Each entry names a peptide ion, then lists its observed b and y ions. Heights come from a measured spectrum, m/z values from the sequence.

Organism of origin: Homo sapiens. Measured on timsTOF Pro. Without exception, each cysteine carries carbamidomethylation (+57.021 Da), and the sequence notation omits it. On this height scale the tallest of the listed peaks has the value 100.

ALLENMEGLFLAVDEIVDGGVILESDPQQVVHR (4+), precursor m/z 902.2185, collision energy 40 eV
427.26 <82.5> = b(4)+
654.34 <84.2> = y(11)++
858.40 <35.1> = b(8)+
863.48 <36.8> = y(7)+
874.95 <84.2> = y(16)++
924.48 <75.4> = y(17)++
971.49 <100.0> = b(9)+
1065.54 <96.5> = y(9)+
1103.06 <64.9> = y(20)++
1118.56 <40.4> = b(10)+
1152.60 <43.8> = y(21)++
1231.64 <79.0> = b(11)+
1302.68 <15.8> = b(12)+
1307.67 <49.1> = y(11)+
1403.24 <73.7> = y(26)++

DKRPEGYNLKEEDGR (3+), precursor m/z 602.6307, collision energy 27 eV
232.14 <68.3> = y(2)+
347.17 <43.1> = y(3)+
367.18 <45.5> = y(6)++
423.72 <17.9> = y(7)++
476.21 <28.5> = y(4)+
480.73 <70.8> = b(8)++
480.74 <40.6> = y(8)++
537.27 <62.6> = b(9)++
601.32 <29.3> = b(10)++
605.25 <100.0> = y(5)+
703.83 <29.3> = y(12)++
733.35 <48.0> = y(6)+
787.88 <74.8> = b(13)++
846.41 <46.3> = b(7)+
846.43 <7.3> = y(7)+
960.45 <29.3> = b(8)+
1073.54 <7.3> = b(9)+

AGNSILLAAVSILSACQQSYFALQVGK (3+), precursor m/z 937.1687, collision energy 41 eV
243.11 <55.7> = b(3)+
303.20 <71.3> = y(3)+
330.14 <59.1> = b(4)+
431.26 <66.1> = y(4)+
443.22 <47.8> = b(5)+
544.35 <100.0> = y(5)+
556.31 <58.3> = b(6)+
570.81 <21.7> = y(10)++
615.38 <58.3> = y(6)+
634.84 <29.6> = y(11)++
669.39 <38.3> = b(7)+
714.85 <34.8> = y(12)++
740.43 <38.3> = b(8)+
750.37 <29.6> = y(13)++
762.45 <47.8> = y(7)+
793.89 <40.9> = y(14)++
811.47 <66.1> = b(9)+
850.43 <26.1> = y(15)++
910.54 <19.1> = b(10)+
925.51 <19.1> = y(8)+
950.49 <55.7> = y(17)++
997.57 <30.4> = b(11)+
1012.55 <98.2> = y(9)+
1035.54 <24.4> = y(19)++
1071.06 <19.1> = y(20)++
1110.65 <31.3> = b(12)+
1140.60 <66.9> = y(10)+
1223.74 <8.7> = b(13)+
1268.66 <34.8> = y(11)+
1428.69 <10.4> = y(12)+
1499.73 <20.0> = y(13)+
1586.76 <20.0> = y(14)+
1699.85 <7.8> = y(15)+

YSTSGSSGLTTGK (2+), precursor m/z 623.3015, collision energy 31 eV
305.18 <35.8> = y(3)+
352.15 <22.4> = b(3)+
406.23 <35.2> = y(4)+
496.20 <22.4> = b(5)+
519.31 <27.9> = y(5)+
576.34 <47.3> = y(6)+
663.37 <33.9> = y(7)+
750.40 <100.0> = y(8)+
807.42 <54.5> = y(9)+
894.45 <27.3> = y(10)+
995.50 <38.2> = y(11)+
1082.53 <6.1> = y(12)+

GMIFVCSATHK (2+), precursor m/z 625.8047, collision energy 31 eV
284.17 <27.0> = y(2)+
302.15 <43.2> = b(3)+
385.22 <30.6> = y(3)+
449.22 <36.9> = b(4)+
456.26 <54.1> = y(4)+
543.29 <51.4> = y(5)+
548.29 <76.6> = b(5)+
703.32 <100.0> = y(6)+
802.39 <70.3> = y(7)+
949.46 <86.5> = y(8)+
1062.54 <20.7> = y(9)+

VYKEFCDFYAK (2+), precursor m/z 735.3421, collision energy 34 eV
263.14 <79.5> = b(2)+
381.21 <37.2> = y(3)+
391.23 <11.5> = b(3)+
520.28 <92.3> = b(4)+
528.28 <60.3> = y(4)+
643.31 <28.2> = y(5)+
667.34 <69.2> = b(5)+
803.34 <92.3> = y(6)+
827.38 <75.6> = b(6)+
942.40 <51.3> = b(7)+
950.41 <100.0> = y(7)+
1079.45 <61.5> = y(8)+
1207.55 <74.4> = y(9)+
1370.61 <25.6> = y(10)+

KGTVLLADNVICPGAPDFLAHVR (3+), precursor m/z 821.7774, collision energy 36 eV
241.65 <62.2> = y(4)++
274.19 <19.8> = y(2)+
386.24 <29.7> = b(4)+
411.25 <54.1> = y(3)+
456.76 <96.4> = b(9)++
477.76 <78.4> = y(8)++
482.28 <38.7> = y(4)+
499.32 <8.1> = b(5)+
506.30 <65.8> = b(10)++
513.28 <41.4> = y(9)++
562.84 <44.1> = b(11)++
590.32 <100.0> = y(11)++
595.37 <9.0> = y(5)+
612.41 <56.7> = b(6)+
642.85 <40.6> = b(12)++
670.33 <55.9> = y(12)++
683.45 <71.2> = b(7)+
691.38 <39.6> = b(13)++
726.87 <49.6> = y(13)++
742.44 <9.9> = y(6)+
755.41 <74.8> = b(15)++
798.47 <12.6> = b(8)+
833.43 <28.8> = y(15)++
857.46 <8.1> = y(7)+
912.51 <43.2> = b(9)+
954.52 <48.7> = y(8)+
1011.58 <64.8> = b(10)+
1025.55 <30.6> = y(9)+
1039.55 <39.6> = y(19)++
1082.57 <54.1> = y(10)+
1124.67 <61.3> = b(11)+
1145.11 <40.6> = b(22)++
1179.63 <73.9> = y(11)+
1284.70 <22.5> = b(12)+
1339.66 <9.0> = y(12)+
1438.77 <40.6> = b(14)+
1452.74 <8.1> = y(13)+
1509.81 <36.9> = b(15)+

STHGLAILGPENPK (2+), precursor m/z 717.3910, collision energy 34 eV
244.17 <73.2> = y(2)+
326.15 <100.0> = b(3)+
358.21 <58.5> = y(3)+
383.17 <51.2> = b(4)+
487.25 <70.8> = y(4)+
496.25 <76.8> = b(5)+
567.29 <93.9> = b(6)+
584.30 <26.8> = y(5)+
641.33 <72.0> = y(6)+
680.37 <65.9> = b(7)+
754.41 <62.2> = y(7)+
793.46 <56.1> = b(8)+
867.49 <51.2> = y(8)+
938.53 <46.3> = y(9)+
947.53 <52.4> = b(10)+
1051.61 <25.6> = y(10)+
1076.57 <37.8> = b(11)+
1108.64 <11.0> = y(11)+
1190.62 <11.0> = b(12)+

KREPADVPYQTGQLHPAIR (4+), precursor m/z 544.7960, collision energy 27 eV
353.72 <78.7> = y(6)++
456.29 <14.7> = y(4)+
560.81 <49.3> = y(10)++
593.35 <44.0> = y(5)+
642.35 <100.0> = y(11)++
690.87 <85.4> = y(12)++
697.36 <82.7> = b(6)+
796.43 <70.7> = b(7)+
891.52 <18.7> = y(8)+
992.56 <89.4> = y(9)+
1120.62 <16.0> = y(10)+

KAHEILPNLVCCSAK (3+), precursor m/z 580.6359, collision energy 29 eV
218.15 <22.8> = y(2)+
305.18 <21.4> = y(3)+
337.20 <6.9> = b(3)+
346.71 <54.5> = b(6)++
362.66 <26.9> = y(6)++
395.23 <60.7> = b(7)++
452.26 <55.2> = b(8)++
465.21 <15.9> = y(4)+
466.24 <37.2> = b(4)+
508.80 <67.6> = b(9)++
524.75 <13.8> = y(9)++
558.33 <51.0> = b(10)++
579.32 <97.3> = b(5)+
581.29 <26.9> = y(10)++
625.24 <100.0> = y(5)+
692.41 <57.9> = b(6)+
724.31 <33.1> = y(6)+
837.40 <13.8> = y(7)+
903.50 <31.0> = b(8)+
1016.59 <6.2> = b(9)+
1048.49 <24.8> = y(9)+

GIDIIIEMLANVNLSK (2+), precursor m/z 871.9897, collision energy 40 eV
286.14 <100.0> = b(3)+
347.23 <78.9> = y(3)+
399.22 <26.8> = b(4)+
461.27 <37.4> = y(4)+
512.31 <57.7> = b(5)+
625.39 <40.6> = b(6)+
674.38 <74.8> = y(6)+
745.42 <20.3> = y(7)+
754.43 <64.2> = b(7)+
858.50 <7.3> = y(8)+
885.48 <44.7> = b(8)+
989.54 <17.9> = y(9)+
998.56 <39.8> = b(9)+
1118.59 <7.3> = y(10)+
1231.67 <8.1> = y(11)+
1344.76 <17.1> = y(12)+
1572.87 <15.4> = y(14)+